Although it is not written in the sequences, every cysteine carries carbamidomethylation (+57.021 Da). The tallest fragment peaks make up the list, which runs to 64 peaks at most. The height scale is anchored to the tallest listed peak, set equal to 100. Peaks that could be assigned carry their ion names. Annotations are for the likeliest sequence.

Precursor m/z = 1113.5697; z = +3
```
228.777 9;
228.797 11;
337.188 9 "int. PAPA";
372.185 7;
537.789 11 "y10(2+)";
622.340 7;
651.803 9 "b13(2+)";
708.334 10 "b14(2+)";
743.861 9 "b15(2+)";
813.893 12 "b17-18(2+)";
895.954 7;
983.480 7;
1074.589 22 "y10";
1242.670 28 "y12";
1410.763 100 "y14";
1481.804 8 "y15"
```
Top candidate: DATGSDYKPAPAQLAASAAAAPAPAPAFDEAALLK
Est. probability: 0.60
Neutral mass: 3337.687 Da

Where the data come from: Source species: Caenorhabditis elegans. Recorded for this sample: material: whole animals, neuronal proteins labelled by TurboID; genotype: pan-neuronal pkc-1(A160E) gain of function; pan-neuronal TurboID; time: young adult; extract: streptavidin-enriched proteins, total peptides. Proteolytic enzyme: trypsin. The instrument in this experiment was Q Exactive HF; ions were fragmented by HCD.